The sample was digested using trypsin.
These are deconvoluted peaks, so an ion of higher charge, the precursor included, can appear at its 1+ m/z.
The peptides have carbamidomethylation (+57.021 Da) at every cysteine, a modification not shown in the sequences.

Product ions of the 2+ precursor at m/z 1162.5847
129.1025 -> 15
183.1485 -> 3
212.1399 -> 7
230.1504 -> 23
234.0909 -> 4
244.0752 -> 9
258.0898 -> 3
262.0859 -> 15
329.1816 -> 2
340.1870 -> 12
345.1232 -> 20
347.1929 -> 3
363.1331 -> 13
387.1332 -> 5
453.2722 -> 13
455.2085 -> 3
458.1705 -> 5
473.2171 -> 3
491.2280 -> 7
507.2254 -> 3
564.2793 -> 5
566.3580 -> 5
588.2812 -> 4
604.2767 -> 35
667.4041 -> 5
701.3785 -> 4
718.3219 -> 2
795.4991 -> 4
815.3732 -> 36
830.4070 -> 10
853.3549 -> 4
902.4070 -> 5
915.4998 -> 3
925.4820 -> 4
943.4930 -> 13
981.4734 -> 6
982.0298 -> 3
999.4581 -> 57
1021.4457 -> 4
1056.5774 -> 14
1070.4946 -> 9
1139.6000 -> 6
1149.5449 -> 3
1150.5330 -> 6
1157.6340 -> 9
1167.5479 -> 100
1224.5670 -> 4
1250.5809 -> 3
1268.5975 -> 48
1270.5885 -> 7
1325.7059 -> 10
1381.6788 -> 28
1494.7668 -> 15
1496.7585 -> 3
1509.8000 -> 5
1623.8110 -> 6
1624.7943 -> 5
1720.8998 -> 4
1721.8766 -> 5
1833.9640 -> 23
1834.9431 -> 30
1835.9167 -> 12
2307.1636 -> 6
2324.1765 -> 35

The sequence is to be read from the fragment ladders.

Precursor: m/z 1162.5847; charge: 2+; neutral mass: 2323.155 Da.

Series: y; read from: C-terminus; start: water plus a proton (19.018):
y 347.1929: +328.1751 = residues not identified by this step
y 507.2254: +160.0325 = C(+57.02)
y 604.2767: +97.0513 = P
y 718.3219: +114.0452 = N
y 815.3732: +97.0513 = P
y 902.4070: +87.0338 = S
y 999.4581: +97.0511 = P
y 1070.4946: +71.0365 = A
y 1167.5479: +97.0533 = P
y 1268.5975: +101.0496 = T
y 1381.6788: +113.0813 = L/I
y 1494.7668: +113.0880 = L/I
y 1623.8110: +129.0442 = E
Difference between MH+ and the last y ion: 700.35 = residues not identified by this step

b series | from N-terminus | start H+ (1.007):
b2 262.0859: +261.0786 = tentatively C(+57.02) + T, or M(+15.99) + N, order unknown
b3 363.1331: +101.0472 = T
b4 491.2280: +128.0949 = K
b5 588.2812: +97.0532 = P
b7 830.4070: +242.1258 = tentatively E + L/I, or K + N, order unknown
b8 943.4930: +113.0860 = L/I
b9 1056.5774: +113.0844 = L/I
b10 1157.6340: +101.0566 = T
b12 1325.7059: +168.0719 = tentatively A + P, order unknown
b14 1509.8000: +184.0941 = tentatively P + S, order unknown
b16 1720.8998: +211.0998 = tentatively N + P, order unknown

Given the precursor mass, the b ion at 588.2812 and the y ion at 1623.8110 break bonds that are 113.08 apart: L/I

Sequence with mass gaps: (261.0786 Da)TKPLELLTPAPSPNPC(328.1751 Da). L stands for leucine or isoleucine, which have the same mass.

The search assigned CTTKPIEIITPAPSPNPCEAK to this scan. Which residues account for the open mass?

261.0786: C(+57.02)T, 261.078 by calculation
328.1751: EAK, 328.175 by calculation
The peptide's calculated mass is 2323.155 Da.

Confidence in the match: 0.99
Fragment assignments: 129.1025 = y1-H2O, 212.1399 = int. TK-H2O, 230.1504 = int. TK, 234.0909 = a2, 244.0752 = b2-H2O, 258.0898 = int. PC, 262.0859 = b2, 329.1816 = y3-H2O, 340.1870 = int. PIE, 345.1232 = b3-H2O, 347.1929 = y3, 363.1331 = b3, 387.1332 = int. PCE, 453.2722 = int. PIEI, 458.1705 = int. PCEA, 473.2171 = b4-H2O, 491.2280 = b4, 507.2254 = y4, 564.2793 = int. PAPSPN, 566.3580 = int. PIEII, 588.2812 = b5, 604.2767 = y5, 667.4041 = int. PIEIIT, 718.3219 = y6, 815.3732 = y7, 830.4070 = b7, 902.4070 = y8, 915.4998 = a8, 925.4820 = b8-H2O, 943.4930 = b8, 999.4581 = y9, 1056.5774 = b9, 1070.4946 = y10, 1149.5449 = y11-H2O, 1150.5330 = y11-NH3, 1157.6340 = b10, 1167.5479 = y11, 1250.5809 = y12-H2O, 1268.5975 = y12, 1325.7059 = b12, 1381.6788 = y13, 1494.7668 = y14, 1509.8000 = b14, 1623.8110 = y15, 1720.8998 = b16, 2324.1765 = p